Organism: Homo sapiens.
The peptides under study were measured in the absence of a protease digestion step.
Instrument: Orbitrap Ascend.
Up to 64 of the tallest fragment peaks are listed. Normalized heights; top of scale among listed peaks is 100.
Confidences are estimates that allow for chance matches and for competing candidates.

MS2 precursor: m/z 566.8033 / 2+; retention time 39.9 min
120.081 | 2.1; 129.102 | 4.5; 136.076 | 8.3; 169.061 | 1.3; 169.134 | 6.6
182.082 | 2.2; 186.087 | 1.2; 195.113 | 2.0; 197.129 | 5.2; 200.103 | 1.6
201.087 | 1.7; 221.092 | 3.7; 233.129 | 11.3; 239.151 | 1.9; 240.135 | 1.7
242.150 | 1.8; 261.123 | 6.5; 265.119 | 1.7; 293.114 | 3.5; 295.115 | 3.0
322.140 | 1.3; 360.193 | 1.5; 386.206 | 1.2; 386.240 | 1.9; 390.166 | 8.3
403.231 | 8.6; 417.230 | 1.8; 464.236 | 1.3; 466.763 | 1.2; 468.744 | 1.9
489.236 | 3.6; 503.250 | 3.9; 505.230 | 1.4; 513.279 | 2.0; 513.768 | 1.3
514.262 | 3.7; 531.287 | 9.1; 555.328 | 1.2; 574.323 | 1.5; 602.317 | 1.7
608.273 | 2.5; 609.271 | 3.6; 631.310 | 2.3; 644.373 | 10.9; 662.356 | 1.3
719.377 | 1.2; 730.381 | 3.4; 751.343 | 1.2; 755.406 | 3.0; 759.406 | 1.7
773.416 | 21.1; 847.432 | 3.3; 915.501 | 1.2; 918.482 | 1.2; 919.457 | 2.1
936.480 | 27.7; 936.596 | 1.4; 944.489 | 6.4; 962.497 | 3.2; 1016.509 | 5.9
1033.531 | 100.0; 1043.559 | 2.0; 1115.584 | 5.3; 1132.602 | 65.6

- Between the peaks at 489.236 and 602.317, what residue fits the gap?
  The step is 113.081; leucine or isoleucine (L/I) has residue mass 113.084 and matches it.

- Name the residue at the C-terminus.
  A = alanine.

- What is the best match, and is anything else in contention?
  VPYEIQKGQA (0.99)

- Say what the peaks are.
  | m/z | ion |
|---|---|
| 403.231 | y4 |
| 531.287 | y5 |
| 644.373 | y6 |
| 773.416 | y7 |
| 936.480 | y8 |
| 468.744 | y8++ |
| 1033.531 | y9 |
| 197.129 | b2 |
| 360.193 | b3 |
| 489.236 | b4 |
| 602.317 | b5 |
| 730.381 | b6 |
| 915.501 | b8 |
| 1043.559 | b9 |
| 200.103 | y2-H2O |
| 201.087 | y2-NH3 |
| 386.206 | y4-NH3 |
| 514.262 | y5-NH3 |
| 755.406 | y7-H2O |
| 919.457 | y8-NH3 |
| 1016.509 | y9-NH3 |
| 513.279 | b9-H2O++ |
| 513.768 | b9-NH3++ |
| 169.134 | a2 |
| 574.323 | a5 |
| 1132.602 | prec |
| 186.087 | GQ internal |
| 233.129 | PY-CO internal |
| 242.150 | IQ internal |
| 261.123 | PY internal |
| 265.119 | YE-CO internal |
| 293.114 | YE internal |
| 390.166 | PYE internal |
| 503.250 | PYEI internal |
| 631.310 | PYEIQ internal |
| 759.406 | PYEIQK internal |
| 136.076 | imm. Y |

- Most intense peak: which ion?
  That's y9 at m/z 1033.531, in other words the last 9 residues (PYEIQKGQA), charge 1+.